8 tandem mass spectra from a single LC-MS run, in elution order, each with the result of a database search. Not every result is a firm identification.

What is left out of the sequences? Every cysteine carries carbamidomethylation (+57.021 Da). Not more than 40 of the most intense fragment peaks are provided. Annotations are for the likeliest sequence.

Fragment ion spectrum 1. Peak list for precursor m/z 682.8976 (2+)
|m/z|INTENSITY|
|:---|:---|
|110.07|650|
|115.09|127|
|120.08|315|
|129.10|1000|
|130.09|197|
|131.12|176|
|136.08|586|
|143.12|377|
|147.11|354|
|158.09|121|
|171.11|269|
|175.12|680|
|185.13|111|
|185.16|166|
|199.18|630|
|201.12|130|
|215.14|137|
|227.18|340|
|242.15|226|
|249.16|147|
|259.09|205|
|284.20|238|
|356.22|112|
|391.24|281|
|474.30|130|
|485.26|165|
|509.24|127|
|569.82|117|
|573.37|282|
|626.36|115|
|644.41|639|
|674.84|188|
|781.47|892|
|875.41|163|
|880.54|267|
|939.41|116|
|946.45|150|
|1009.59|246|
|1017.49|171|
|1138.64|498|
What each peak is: 175.12 is y1, 474.30 is y4, 573.37 is y5, 644.41 is y6, 781.47 is y7, 391.24 is y7^2, 880.54 is y8, 1009.59 is y9, 1138.64 is y10, 569.82 is y10^2, 626.36 is y11^2, 227.18 is b2, 356.22 is b3, 485.26 is b4, 158.09 is y1-17, 199.18 is a2, 143.12 is int AV-28, 171.11 is int AV, 201.12 is int VT, 259.09 is int EE, 110.07 is H immonium
Putative peptide: LIEEVHAVVTVR
Conf.: secure

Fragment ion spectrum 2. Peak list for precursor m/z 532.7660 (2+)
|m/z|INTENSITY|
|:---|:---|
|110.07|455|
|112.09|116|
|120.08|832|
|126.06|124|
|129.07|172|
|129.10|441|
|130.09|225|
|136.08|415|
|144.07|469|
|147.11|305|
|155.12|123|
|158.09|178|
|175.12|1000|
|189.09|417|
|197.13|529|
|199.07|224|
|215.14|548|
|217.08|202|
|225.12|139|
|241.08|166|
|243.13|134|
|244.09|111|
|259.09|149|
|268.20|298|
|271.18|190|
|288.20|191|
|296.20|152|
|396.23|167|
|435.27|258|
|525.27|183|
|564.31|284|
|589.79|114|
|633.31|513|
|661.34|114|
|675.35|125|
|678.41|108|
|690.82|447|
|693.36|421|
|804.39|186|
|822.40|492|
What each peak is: 175.12 is y1, 288.20 is y2, 435.27 is y3, 564.31 is y4, 693.36 is y5, 822.40 is y6, 243.13 is b2, 158.09 is y1-17, 271.18 is y2-17, 675.35 is y5-18, 804.39 is y6-18, 225.12 is b2-18, 215.14 is a2, 241.08 is int EE-18, 259.09 is int EE, 112.09 is R-17 immonium, 120.08 is F immonium
Putative peptide: ELEEEFIR
Conf.: secure

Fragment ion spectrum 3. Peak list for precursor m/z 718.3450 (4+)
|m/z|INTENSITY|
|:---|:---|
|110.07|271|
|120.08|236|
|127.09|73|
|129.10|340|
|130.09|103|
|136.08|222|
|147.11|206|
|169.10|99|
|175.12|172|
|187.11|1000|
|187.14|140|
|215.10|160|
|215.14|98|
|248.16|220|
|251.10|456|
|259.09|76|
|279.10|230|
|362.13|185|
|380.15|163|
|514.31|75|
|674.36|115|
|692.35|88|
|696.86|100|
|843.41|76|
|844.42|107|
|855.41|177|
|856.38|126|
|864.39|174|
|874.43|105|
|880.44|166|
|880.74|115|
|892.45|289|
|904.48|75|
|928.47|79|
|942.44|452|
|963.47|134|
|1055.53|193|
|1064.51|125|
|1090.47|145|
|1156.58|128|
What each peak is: 147.11 is y1, 248.16 is y2, 692.35 is y6, 864.39 is y8, 963.47 is y9, 1064.51 is y10, 892.45 is y17^2, 843.41 is y24^3, 215.10 is b2, 129.10 is y1-18, 130.09 is y1-17, 187.11 is a2, 169.10 is int AP, 259.09 is int EE, 110.07 is H immonium, 120.08 is F immonium
Putative peptide: DVQGTEEEKAPPALFGHTVGDSLEDTK
Conf.: probable
Likely interfering peptide: DYTLSSEDYTLK/2 at m/z 717.84, with 279.10 is b2, 380.15 is b3, 855.41 is y7, 942.44 is y8, 1055.53 is y9, 1156.58 is y10

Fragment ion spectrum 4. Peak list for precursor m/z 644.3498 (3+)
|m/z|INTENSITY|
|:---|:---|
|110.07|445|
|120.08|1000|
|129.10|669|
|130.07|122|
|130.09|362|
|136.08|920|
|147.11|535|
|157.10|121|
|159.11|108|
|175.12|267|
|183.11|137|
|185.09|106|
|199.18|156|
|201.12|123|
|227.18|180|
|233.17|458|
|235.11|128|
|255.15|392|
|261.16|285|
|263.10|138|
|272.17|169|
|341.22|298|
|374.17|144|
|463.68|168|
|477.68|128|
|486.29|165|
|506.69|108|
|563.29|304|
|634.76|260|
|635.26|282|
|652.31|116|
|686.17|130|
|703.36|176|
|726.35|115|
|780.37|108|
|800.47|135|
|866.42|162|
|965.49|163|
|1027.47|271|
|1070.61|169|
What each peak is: 147.11 is y1, 341.22 is y3, 800.47 is y7, 185.09 is b2, 129.10 is y1-18, 130.09 is y1-17, 157.10 is a2, 120.08 is F immonium, 136.08 is Y immonium
Putative peptide: SPAASIVYDLNPSFKPPK
Conf.: uncertain

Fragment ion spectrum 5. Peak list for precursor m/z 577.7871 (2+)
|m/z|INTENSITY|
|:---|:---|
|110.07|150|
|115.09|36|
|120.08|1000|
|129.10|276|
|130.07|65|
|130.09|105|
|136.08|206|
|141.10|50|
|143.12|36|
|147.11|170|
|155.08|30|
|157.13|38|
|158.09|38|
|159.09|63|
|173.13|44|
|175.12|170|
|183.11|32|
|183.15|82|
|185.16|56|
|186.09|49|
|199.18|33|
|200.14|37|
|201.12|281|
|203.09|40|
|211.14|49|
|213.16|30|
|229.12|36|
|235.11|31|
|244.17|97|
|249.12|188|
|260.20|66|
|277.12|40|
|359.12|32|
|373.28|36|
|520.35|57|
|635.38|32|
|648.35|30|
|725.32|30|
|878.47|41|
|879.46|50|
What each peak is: 147.11 is y1, 260.20 is y2, 373.28 is y3, 520.35 is y4, 878.47 is y7, 277.12 is b2, 129.10 is y1-18, 130.09 is y1-17, 249.12 is a2, 359.12 is int DEN, 120.08 is F immonium
Putative peptide: FEDENFLLK
Conf.: secure

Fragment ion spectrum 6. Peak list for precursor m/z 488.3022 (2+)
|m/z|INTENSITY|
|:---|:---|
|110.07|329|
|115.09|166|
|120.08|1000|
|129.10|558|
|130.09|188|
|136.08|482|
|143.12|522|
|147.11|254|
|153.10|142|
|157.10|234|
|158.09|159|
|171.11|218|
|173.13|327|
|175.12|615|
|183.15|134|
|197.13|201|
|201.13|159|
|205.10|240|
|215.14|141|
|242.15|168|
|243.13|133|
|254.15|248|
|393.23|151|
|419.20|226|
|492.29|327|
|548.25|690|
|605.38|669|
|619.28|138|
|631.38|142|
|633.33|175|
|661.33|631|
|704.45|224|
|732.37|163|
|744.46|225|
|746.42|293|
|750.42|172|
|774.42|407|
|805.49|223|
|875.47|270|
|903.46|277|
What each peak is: 175.12 is y1, 393.23 is y3, 492.29 is y4, 605.38 is y5, 704.45 is y6, 805.49 is y7, 171.11 is b2, 158.09 is y1-17, 153.10 is b2-18, 254.15 is b3-18, 143.12 is a2, 120.08 is F immonium
Putative peptide: GLTVLVAFR
Conf.: secure

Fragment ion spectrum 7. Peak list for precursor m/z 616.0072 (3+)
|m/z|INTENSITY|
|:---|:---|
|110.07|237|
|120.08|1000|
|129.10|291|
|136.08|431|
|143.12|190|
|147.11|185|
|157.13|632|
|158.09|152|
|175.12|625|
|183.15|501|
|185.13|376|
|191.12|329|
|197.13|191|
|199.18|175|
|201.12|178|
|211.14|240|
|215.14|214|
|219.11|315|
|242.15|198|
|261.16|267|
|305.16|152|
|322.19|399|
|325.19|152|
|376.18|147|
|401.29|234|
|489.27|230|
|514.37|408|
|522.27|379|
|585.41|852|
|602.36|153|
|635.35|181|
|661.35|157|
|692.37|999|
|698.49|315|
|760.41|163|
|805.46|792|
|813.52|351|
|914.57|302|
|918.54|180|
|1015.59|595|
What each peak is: 175.12 is y1, 401.29 is y3, 514.37 is y4, 585.41 is y5, 698.49 is y6, 813.52 is y7, 914.57 is y8, 219.11 is b2, 158.09 is y1-17, 191.12 is a2, 157.13 is int IA-28, 185.13 is int IA, 242.15 is int LQ, 120.08 is F immonium
Putative peptide: AFLQSGQEATDIALLLR
Conf.: secure

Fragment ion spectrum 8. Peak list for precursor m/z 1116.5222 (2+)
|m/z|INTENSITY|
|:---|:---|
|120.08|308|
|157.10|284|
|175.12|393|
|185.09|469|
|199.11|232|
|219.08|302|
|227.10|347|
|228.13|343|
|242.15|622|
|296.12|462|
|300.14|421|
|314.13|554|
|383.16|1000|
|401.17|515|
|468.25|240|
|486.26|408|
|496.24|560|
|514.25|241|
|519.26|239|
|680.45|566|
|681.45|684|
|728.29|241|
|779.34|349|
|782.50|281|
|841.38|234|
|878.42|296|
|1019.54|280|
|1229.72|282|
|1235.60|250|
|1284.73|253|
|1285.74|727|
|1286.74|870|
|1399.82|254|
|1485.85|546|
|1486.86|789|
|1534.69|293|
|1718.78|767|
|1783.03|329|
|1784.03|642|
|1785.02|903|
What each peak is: 519.26 is y4, 779.34 is y6, 878.42 is y7, 1534.69 is y13, 1718.78 is y15, 185.09 is b2, 314.13 is b3, 401.17 is b4, 514.25 is b5, 296.12 is b3-18, 383.16 is b4-18, 496.24 is b5-18, 157.10 is a2, 486.26 is a5, 300.14 is int PAM
Putative peptide: SPESLPSPAMEDIVMEWEGK
Conf.: probable

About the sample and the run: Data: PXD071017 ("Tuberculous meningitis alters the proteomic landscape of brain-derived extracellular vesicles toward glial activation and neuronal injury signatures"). Sample species: Oryctolagus cuniculus. Experimental condition: material: brain-derived extracellular vesicles. The digestion used trypsin. Note that the instrument was Orbitrap Exploris 240.